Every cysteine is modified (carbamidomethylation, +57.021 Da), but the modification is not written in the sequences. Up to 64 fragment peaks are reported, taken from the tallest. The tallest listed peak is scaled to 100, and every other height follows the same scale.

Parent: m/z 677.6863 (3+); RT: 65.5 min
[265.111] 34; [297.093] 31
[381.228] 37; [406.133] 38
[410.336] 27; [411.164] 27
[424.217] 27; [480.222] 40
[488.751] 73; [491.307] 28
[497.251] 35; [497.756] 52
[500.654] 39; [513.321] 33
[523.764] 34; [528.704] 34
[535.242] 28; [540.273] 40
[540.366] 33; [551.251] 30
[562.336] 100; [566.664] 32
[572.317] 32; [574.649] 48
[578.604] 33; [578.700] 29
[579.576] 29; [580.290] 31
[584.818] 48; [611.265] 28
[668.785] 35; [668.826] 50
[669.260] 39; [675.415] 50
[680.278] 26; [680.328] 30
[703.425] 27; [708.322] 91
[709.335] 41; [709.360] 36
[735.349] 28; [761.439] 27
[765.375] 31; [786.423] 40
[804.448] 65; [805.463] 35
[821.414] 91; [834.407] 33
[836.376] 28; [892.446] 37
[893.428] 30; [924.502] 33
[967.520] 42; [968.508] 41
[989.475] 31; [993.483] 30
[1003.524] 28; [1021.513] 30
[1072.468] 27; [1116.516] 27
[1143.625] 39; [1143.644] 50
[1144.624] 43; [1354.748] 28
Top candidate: NVHEEVIATAYEIIK(+43.01)MK (medium) or NVHEEVIATAYEIIKMK(+43.01) (very low)
These differ only in where the modification sits.
Precursor neutral mass: 2030.037 Da
Fragment annotation, taking the likeliest candidate: 562.336 is y4, 821.414 is b7, 708.322 is b6, 804.448 is y6, 675.415 is y5, 967.520 is y7, 480.222 is b4, 892.446 is b8, 497.251 is b9 2+, 523.764 is b10-H2O 2+, 680.328 is a6, 1021.513 is y8-NH3, 993.483 is b9, 735.349 is b13 2+

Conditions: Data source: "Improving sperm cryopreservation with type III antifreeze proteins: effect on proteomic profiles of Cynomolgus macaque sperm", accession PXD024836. Proteins were proteolysed with trypsin. The mass spectrometer used for acquisition was timsTOF Pro.